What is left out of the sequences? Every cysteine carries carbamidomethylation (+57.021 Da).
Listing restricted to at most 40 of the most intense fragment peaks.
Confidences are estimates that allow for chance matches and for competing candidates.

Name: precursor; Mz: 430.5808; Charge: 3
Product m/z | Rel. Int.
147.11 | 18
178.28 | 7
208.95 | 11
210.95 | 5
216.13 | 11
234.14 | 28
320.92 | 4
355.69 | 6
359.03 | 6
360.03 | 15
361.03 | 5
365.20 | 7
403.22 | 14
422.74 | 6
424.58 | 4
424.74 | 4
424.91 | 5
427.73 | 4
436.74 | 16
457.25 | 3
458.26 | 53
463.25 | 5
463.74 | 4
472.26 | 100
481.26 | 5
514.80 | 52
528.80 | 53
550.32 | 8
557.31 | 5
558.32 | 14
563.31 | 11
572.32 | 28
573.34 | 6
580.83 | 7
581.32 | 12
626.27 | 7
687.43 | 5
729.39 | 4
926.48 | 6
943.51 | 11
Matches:
1. RNRAISSSAISK - fairly confident
Formula: C52H96N20O18; Theoretical neutral mass: 1288.7211 Da; Precursor mass error: -0.4 ppm; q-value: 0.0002; Neutral mass: 1288.721 Da
Ions assigned:
147.11  y1
216.13  y2-H2O
234.14  y2
424.58  prec-H2O^3
424.91  prec-NH3^3
427.73  b8-H2O^2
436.74  b8^2
463.25  b9-H2O^2
463.74  b9-NH3^2
472.26  b9^2
481.26  b4-NH3
528.80  b10^2
558.32  y11-H2O^2
563.31  b11-H2O^2
572.32  b11^2
926.48  b9-NH3
943.51  b9

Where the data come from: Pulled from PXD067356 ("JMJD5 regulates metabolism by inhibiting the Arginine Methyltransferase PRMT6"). The study covers Homo sapiens and Mus musculus. Sample details: genotype: JMJD5 catalytically dead mutant. Protein digestion was performed with trypsin. Fragment spectra were generated by HCD and measured on Orbitrap Fusion Lumos.